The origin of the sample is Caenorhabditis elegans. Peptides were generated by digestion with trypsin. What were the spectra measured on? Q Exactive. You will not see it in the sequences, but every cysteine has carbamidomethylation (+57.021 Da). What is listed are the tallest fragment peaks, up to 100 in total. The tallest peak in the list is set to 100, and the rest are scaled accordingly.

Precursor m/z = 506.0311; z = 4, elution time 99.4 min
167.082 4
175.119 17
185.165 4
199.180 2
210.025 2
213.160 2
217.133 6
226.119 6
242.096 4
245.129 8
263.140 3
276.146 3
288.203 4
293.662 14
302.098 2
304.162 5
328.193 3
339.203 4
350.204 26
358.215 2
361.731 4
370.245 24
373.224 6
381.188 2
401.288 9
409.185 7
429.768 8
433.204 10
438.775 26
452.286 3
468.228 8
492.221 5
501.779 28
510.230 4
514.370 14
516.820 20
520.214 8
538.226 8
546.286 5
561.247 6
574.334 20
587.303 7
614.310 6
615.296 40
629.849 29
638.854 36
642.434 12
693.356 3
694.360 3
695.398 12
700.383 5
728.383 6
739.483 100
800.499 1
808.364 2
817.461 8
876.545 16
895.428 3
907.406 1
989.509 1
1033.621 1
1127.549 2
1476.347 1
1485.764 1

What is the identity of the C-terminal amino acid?
R, arginine.

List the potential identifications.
{"QMKPFIEDGVHPQLLIR": "99%"}

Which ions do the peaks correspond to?
175.119 y1, 288.203 y2, 401.288 y3, 514.370 y4, 642.434 y5, 739.483 y6, 370.245 y6(2+), 876.545 y7, 438.775 y7(2+), 516.820 y9(2+), 574.334 y10(2+), 638.854 y11(2+), 695.398 y12(2+), 817.461 y14(2+), 361.731 y6-NH3(2+), 629.849 y11-H2O(2+), 242.096 b2-H2O, 468.228 b4-NH3, 614.310 b5-H2O, 615.296 b5-NH3, 728.383 b6-NH3, 1127.549 b10-H2O, 501.779 precursor-NH3(4+), 217.133 internal-PF-CO, 226.119 internal-PQ, 245.129 internal-PF, 302.098 internal-EDG, 339.203 internal-PQL, 358.215 internal-PFI, 373.224 internal-KPF, 409.185 internal-DGVH, 452.286 internal-PQLL

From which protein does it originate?
T-complex protein 1 subunit eta (cct-7, Q9TZS5), residues 107 to 123.

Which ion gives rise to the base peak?
Assignment for m/z 739.483: y6, i.e. the last 6 residues (PQLLIR), charge 1+.

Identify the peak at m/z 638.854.
That's y11(2+) at m/z 638.854, in other words the last 11 residues (EDGVHPQLLIR), charge 2+.

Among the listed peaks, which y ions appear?
y1, y2, y3, y4, y5, y6, y7, y9, y10, y11, y12 and y14.